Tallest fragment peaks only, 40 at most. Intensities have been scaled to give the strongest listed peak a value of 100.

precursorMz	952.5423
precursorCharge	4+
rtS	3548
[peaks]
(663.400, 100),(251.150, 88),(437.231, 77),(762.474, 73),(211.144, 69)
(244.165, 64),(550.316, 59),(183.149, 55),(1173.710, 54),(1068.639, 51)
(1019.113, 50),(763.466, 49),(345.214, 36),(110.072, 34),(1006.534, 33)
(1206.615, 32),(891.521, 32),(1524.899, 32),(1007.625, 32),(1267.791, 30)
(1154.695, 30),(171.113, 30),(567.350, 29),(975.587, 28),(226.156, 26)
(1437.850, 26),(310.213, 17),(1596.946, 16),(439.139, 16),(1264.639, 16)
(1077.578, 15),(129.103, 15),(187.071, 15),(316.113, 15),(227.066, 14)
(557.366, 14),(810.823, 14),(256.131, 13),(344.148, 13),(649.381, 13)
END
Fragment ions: immonium H = 110.072, y1-18 = 129.103, int. GL = 171.113, int. PL-28 = 183.149, int. DA = 187.071, int. PL = 211.144, y2-18 = 226.156, y2 = 244.165, b2 = 251.150, int. GPT = 256.131, int. PLV = 310.213, int. EDA = 316.113, int. VED = 344.148, y3 = 345.214, b3 = 437.231, b4 = 550.316, y5 = 557.366, int. PLVSGL = 567.350, b5 = 663.400, b6 = 762.474, b7 = 891.521, y19^2 = 975.587, b8 = 1006.534, y9 = 1007.625, y20^2 = 1019.113, y21^2 = 1068.639, b9 = 1077.578, y10 = 1154.695, y23^2 = 1173.710, b10 = 1206.615, y11 = 1267.791, y14 = 1524.899
Top candidate: LHWLLVEDAEGPTPLVSGLLAASGLLFTHLVVLTPK
P(correct): 0.99
Elemental formula: C180H288N42O48
Theoretical neutral mass: 3806.1386 Da
Matched intensity: 89%
Cleavages seen: 20 of 35
Protein's organism: Homo sapiens
Neutral mass: 3806.140 Da

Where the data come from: Biological source: Homo sapiens. Peptides were produced with trypsin as the protease. Which fragmentation method? HCD.